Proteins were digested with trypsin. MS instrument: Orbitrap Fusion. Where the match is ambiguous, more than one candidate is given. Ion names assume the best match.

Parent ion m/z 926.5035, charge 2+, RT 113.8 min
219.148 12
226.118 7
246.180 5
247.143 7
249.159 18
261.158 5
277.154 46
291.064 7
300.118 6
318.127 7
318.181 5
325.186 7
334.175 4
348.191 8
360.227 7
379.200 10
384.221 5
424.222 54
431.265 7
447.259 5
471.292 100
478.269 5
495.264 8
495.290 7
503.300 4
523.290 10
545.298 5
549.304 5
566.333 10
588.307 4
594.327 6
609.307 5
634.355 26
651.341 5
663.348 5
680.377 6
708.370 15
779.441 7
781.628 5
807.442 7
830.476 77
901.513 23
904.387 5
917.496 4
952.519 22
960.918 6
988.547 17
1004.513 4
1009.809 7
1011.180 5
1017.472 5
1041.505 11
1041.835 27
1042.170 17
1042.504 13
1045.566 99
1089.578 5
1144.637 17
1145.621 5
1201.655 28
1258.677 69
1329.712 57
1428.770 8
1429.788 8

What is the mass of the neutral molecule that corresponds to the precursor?
1850.992 Da, i.e. (m/z − 1.00728) × 2.

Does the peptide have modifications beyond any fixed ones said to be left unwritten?
None to report.

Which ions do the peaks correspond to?
246.180 y2 +VK, 471.292 y4 +PQ, 634.355 y5 +Y, 830.476 y7 +PV, 901.513 y8 +A, 988.547 y9 +S, 1045.566 y10 +G, 1144.637 y11 +V, 1201.655 y12 +G, 1258.677 y13 +G, 1329.712 y14 +A, 1428.770 y15 +V, 277.154 b2 +YL, 424.222 b3 +F, 523.290 b4 +V, 594.327 b5 +A, 708.370 b7 +GG, 807.442 b8 +V, 1004.513 b11-H2O, 249.159 a2, 566.333 a5, 680.377 a7, 779.441 a8, 917.496 prec-H2O++, 219.148 internal FV-CO, 226.118 internal PQ, 247.143 internal FV, 261.158 internal LF, 318.181 internal FVA, 325.186 internal PQV, 360.227 internal LFV, 431.265 internal LFVA

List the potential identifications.
  YLFVAGGVGSAPVYPQVK 0.99

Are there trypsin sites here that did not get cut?
There are none.

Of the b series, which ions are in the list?
b2, b3, b4, b5, b7 and b8.

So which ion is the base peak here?
It is y4 at m/z 471.292: the last 4 residues (PQVK), charge 1+.